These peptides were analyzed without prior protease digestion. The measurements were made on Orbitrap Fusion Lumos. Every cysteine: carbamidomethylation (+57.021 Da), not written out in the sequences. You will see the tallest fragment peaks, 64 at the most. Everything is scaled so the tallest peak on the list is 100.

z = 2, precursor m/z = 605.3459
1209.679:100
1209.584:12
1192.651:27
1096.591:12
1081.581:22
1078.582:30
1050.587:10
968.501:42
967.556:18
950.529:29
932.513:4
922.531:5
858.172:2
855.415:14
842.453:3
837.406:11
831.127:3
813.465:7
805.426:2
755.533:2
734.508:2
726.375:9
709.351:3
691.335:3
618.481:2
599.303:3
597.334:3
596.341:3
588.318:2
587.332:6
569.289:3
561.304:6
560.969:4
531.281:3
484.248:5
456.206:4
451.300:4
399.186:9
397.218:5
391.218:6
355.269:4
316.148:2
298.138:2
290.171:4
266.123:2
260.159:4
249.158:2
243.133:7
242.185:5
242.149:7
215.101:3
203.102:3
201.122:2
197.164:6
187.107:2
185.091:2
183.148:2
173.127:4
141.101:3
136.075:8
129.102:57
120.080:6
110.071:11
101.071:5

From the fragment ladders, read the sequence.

The precursor appears at m/z 605.3459 with charge 2+; its neutral mass is 1208.677 Da.

y series, C-terminal residue first, counted from water plus a proton (19.018):
y2 260.159: +241.141 = a mass that would fit L/I + Q
y3 397.218: +137.059 = H
y4 484.248: +87.030 = S
y5 597.334: +113.086 = L/I
y6 726.375: +129.041 = E
y7 855.415: +129.040 = E
y8 968.501: +113.086 = L/I
y9 1081.581: +113.080 = L/I
Final y -> MH+: 128.10 = K

Take a proton (1.007) as the start and read the b series from the N-terminus:
b2 242.185: +241.178 = a mass that would fit K + L/I
b3 355.269: +113.084 = L/I
b? 813.465: +458.196 = a gap (residues unknown)
b? 950.529: +137.064 = H
b? 1078.582: +128.053 = Q
Spacing between the final b ion and MH+ minus water: 113.09 = L/I

With a calculated mass of 1208.676 Da, KLLEELSHQL is the matched peptide. The masses do not tell L from I, so that choice is not read from the ladders.

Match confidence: confident
Peak identities: immonium Q at 101.071 | immonium H at 110.071 | y2-H2O at 242.149 | b2 at 242.185 | y2-NH3 at 243.133 | y2 at 260.159 | b3 at 355.269 | y3 at 397.218 | y4 at 484.248 | b9-NH3^2 at 531.281 | parent-H2O^2 at 596.341 | y5 at 597.334 | y6-NH3 at 709.351 | y6 at 726.375 | b7 at 813.465 | y7-H2O at 837.406 | y7 at 855.415 | a8 at 922.531 | b8-H2O at 932.513 | b8 at 950.529 | y8 at 968.501 | a9 at 1050.587 | b9 at 1078.582 | y9 at 1081.581 | parent at 1209.679